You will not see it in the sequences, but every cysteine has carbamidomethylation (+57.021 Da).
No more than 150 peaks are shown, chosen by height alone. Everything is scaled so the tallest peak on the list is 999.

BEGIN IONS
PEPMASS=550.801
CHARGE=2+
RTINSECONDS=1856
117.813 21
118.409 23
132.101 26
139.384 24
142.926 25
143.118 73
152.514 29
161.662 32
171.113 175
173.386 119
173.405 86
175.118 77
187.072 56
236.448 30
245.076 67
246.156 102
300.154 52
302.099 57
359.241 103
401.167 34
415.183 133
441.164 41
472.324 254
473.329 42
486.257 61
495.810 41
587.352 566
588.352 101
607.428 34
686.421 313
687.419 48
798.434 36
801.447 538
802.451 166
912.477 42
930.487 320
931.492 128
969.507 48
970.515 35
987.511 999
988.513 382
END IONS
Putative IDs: {"LGEDVDLIAR": "99%"}
Molecular formula: C47H81N13O17
Monoisotopic mass: 1099.5873 Da
Observed mass: 1099.587 Da
Order not shown by the fragments: none
Assigned peaks: 175.12: y1 | 246.16: y2 | 359.24: y3 | 472.32: y4 | 587.35: y5 | 686.42: y6 | 801.45: y7 | 930.49: y8 | 987.51: y9 | 171.11: b2 | 300.15: b3 | 415.18: b4 | 912.48: y8-H2O | 969.51: y9-H2O | 143.12: a2 | 187.07: GE internal | 245.08: ED internal | 302.10: GED internal | 401.17: GEDV internal | 473.33: y4 M+1 | 588.35: y5 M+1 | 687.42: y6 M+1 | 802.45: y7 M+1 | 931.49: y8 M+1 | 970.52: y9-H2O M+1 | 988.51: y9 M+1

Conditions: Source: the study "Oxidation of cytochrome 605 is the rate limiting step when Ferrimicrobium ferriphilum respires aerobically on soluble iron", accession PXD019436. Sample: Ferrimicrobium acidiphilum DSM 19497. Cleavage enzyme: trypsin. Instrument: Orbitrap Fusion; fragmentation: HCD.